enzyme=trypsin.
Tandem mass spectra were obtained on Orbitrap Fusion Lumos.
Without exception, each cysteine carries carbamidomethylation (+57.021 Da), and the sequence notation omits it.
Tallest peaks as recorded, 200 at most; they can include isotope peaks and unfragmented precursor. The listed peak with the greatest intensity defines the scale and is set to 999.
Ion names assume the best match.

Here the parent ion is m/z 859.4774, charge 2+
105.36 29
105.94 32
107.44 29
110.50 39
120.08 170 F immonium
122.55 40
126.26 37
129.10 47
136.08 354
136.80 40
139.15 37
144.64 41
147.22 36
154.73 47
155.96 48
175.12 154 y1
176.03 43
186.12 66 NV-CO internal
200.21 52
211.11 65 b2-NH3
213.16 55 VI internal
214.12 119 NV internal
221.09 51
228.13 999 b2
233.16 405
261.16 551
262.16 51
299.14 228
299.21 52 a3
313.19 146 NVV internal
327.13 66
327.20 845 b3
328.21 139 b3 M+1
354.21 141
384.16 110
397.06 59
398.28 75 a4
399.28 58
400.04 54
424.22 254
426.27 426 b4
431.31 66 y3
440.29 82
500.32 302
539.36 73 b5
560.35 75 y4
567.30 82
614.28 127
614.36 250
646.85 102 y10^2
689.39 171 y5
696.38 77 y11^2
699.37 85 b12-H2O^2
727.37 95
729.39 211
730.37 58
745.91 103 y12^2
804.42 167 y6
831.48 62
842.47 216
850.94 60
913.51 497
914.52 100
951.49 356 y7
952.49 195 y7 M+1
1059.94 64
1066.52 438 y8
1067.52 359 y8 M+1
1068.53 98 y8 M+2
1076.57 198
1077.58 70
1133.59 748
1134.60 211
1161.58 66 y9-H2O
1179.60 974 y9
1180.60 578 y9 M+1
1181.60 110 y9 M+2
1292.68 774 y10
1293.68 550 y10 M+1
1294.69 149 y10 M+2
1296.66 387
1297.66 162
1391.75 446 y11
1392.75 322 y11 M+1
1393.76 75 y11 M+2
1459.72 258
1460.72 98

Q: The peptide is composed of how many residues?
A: 14 amino acid residues.

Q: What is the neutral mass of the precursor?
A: By the relation M = (m/z − 1.00728) × 2, M is 1716.940 Da.

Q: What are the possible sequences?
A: INVVILDFDEEKKR
Conf.: 99%
Probably co-isolated: FLYYGYALDNPAGKK (2+), giving 261.16 = b2, 424.22 = b3, 500.32 = y5, 614.36 = y6, 729.39 = y7, 842.47 = y8, 913.51 = y9, 1076.57 = y10, 1133.59 = y11, 1296.66 = y12, 1459.72 = y13